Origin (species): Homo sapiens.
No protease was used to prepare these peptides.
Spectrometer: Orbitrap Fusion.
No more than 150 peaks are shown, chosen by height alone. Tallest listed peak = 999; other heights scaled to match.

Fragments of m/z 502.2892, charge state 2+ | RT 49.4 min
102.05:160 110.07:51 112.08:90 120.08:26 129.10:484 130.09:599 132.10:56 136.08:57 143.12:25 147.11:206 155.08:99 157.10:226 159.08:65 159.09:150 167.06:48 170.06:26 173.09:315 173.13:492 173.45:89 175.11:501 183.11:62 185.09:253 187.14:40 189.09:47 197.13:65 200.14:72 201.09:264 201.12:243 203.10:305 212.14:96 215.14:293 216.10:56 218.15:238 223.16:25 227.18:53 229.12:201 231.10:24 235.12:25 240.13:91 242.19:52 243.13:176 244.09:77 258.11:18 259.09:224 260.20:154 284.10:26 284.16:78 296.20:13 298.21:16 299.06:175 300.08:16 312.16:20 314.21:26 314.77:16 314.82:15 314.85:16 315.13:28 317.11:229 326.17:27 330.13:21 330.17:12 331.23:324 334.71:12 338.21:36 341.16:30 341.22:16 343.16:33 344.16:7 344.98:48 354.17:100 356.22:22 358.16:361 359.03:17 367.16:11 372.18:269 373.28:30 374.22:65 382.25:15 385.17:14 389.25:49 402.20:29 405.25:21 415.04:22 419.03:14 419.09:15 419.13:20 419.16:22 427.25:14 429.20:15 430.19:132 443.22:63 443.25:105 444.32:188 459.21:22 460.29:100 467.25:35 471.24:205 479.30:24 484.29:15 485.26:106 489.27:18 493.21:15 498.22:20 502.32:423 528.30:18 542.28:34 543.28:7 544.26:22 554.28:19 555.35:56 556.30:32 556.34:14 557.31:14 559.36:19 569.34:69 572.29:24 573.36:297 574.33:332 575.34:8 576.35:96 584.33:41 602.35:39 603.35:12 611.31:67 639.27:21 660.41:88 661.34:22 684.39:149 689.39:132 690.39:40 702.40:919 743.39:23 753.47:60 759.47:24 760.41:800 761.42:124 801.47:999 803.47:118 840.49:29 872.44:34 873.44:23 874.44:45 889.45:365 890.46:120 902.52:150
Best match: TTVEEILAK
Confidence: very strong, 99%
Also possible: -
Mods: none
Formula: C44H78N10O16
Calculated monoisotopic mass: 1002.5597 Da
Bonds covered: 8 of 8
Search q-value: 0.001
Protein's organism: Homo sapiens
Neutral mass: 1002.564 Da
Residues the ladder does not order: none
Peak assignments:
147.11: y1+
218.15: y2+
331.23: y3+
444.32: y4+
573.36: y5+
702.40: y6+
801.47: y7+
902.52: y8+
203.10: b2+
129.10: y1-H2O+
130.09: y1-NH3+
200.14: y2-H2O+
201.12: y2-NH3+
314.21: y3-NH3+
555.35: y5-H2O+
556.34: y5-NH3+
684.39: y6-H2O+
443.25: y8-NH3++
185.09: b2-H2O+
284.16: b3-H2O+
175.11: a2+
298.21: int. ILA
312.16: int. TVE-H2O
330.17: int. TVE
338.21: int. EIL-H2O
354.17: int. EEI-H2O
356.22: int. EIL
358.16: int. VEE
372.18: int. EEI
427.25: int. EILA
459.21: int. TVEE
471.24: int. VEEI
485.26: int. EEIL
102.05: immonium E